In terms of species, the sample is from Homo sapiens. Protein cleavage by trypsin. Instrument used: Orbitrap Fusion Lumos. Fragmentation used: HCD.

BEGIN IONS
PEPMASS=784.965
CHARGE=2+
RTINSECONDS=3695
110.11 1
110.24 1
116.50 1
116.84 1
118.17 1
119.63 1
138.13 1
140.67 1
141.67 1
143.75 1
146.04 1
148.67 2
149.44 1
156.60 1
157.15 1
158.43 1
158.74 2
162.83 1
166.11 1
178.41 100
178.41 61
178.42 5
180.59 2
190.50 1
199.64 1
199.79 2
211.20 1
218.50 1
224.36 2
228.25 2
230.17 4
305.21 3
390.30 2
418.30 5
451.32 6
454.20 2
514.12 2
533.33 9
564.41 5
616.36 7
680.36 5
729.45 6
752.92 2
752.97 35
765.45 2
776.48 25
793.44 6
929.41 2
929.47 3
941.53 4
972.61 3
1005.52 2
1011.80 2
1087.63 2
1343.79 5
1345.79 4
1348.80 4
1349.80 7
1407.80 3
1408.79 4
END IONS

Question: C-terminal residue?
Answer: Lysine, symbol K.

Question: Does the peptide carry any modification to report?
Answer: Yes, it bears a TMTpro tag on the N-terminus, oxidation on M3 and a TMTpro tag on K8.

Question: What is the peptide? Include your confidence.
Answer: [+304.2071]-LDM[+15.9949]IPDLK[+304.2071]
P(correct): 99%

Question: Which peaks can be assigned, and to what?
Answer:
ion	m/z
precursor-CH4SO++	752.97
y4	776.48
b2	533.33
b3-CH4SO	616.36
b4	793.44
y1	451.32
b4-CH4SO	729.45
b1	418.30
y2	564.41
b3	680.36
b6-CH4SO	941.53
cleaved tag	305.21
y6-CH4SO	972.61
y7-CH4SO	1087.63
a1	390.30
b6	1005.52
a4	765.45

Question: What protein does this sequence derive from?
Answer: Myoferlin (MYOF, Q9NZM1), residues 1921 to 1928.